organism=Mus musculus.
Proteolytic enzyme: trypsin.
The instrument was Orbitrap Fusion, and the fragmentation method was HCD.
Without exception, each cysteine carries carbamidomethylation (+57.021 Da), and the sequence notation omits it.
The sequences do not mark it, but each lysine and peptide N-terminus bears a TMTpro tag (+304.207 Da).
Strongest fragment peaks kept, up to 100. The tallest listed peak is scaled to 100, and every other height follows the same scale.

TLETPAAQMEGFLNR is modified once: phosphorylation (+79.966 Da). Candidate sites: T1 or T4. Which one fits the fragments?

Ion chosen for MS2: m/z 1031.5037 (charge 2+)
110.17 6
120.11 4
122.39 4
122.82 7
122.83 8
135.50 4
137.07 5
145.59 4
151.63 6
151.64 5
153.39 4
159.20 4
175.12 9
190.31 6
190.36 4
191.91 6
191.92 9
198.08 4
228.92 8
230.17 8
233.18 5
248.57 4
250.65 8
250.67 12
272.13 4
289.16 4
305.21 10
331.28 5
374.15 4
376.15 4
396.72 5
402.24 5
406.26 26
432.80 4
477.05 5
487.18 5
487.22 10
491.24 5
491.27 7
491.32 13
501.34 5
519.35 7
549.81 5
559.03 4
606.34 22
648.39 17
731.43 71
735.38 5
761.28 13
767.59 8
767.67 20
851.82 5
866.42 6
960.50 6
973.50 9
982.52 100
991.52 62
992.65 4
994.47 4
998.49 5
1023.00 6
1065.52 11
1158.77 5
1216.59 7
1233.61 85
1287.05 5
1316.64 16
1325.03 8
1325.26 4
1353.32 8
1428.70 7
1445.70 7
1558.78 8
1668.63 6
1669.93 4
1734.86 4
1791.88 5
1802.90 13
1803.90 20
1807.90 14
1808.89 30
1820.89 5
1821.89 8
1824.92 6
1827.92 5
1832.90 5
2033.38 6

With the modification at T4, the peptide reads TLET[Phospho]PAAQMEGFLNR. Take b1 at 406.26, b2 at 519.35 and b3 at 648.39: this evidence fits T4 and not T1.

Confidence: 99%
Annotation:
  175.12 y1
  272.13 y2-NH3
  289.16 y2
  305.21 intact tag
  402.24 y3
  406.26 b1
  501.34 b2-H2O
  519.35 b2
  606.34 y5
  648.39 b3
  731.43 b4-H3PO4
  735.38 y6
  866.42 y7
  982.52 precursor-H3PO4 2+
  1065.52 y9
  1216.59 y11-NH3
  1233.61 y11
  1316.64 y12-H3PO4
  1445.70 y13-H3PO4
  1558.78 y14-H3PO4